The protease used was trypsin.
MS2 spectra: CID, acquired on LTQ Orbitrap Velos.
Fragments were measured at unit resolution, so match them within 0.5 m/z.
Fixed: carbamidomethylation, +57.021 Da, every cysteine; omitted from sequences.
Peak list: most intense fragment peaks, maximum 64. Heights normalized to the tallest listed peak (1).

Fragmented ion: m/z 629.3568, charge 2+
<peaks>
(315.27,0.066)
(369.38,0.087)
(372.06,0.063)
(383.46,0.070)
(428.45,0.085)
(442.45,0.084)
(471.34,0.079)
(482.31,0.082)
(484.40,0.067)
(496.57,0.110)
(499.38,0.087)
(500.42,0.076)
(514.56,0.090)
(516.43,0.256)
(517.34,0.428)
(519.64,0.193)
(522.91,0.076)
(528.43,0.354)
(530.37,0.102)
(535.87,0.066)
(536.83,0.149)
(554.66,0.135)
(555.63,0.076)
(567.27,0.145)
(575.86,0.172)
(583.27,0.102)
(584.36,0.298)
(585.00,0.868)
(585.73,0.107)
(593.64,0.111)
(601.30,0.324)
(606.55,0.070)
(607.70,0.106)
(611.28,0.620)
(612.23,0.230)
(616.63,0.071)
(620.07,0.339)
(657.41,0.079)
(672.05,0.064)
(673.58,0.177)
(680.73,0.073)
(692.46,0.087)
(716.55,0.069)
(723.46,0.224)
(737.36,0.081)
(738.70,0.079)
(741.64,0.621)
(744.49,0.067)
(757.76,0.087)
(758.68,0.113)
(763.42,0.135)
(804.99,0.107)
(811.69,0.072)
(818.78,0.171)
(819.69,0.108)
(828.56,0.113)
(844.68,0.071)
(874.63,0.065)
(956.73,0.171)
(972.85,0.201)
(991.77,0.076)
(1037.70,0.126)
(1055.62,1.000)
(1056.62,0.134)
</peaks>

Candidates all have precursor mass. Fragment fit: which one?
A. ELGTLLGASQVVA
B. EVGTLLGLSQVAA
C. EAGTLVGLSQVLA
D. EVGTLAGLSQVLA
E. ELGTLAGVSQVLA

ELGTLAGVSQVLA, labeled E. b and y ions with a match: 2 for A, 3 for B, 5 for C, 8 for D and 10 for E.

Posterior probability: 99%
Assigned peaks:
* 383.46 = b(4)-H2O
* 499.38 = y(5)-H2O
* 514.56 = b(5)
* 517.34 = y(5)
* 616.63 = y(6)
* 620.07 = parent-H2O++
* 673.58 = y(7)
* 723.46 = b(8)-H2O
* 741.64 = b(8)
* 744.49 = y(8)
* 828.56 = b(9)
* 956.73 = b(10)
* 1037.70 = b(11)-H2O
* 1055.62 = b(11)
* 1056.62 = b(11) M+1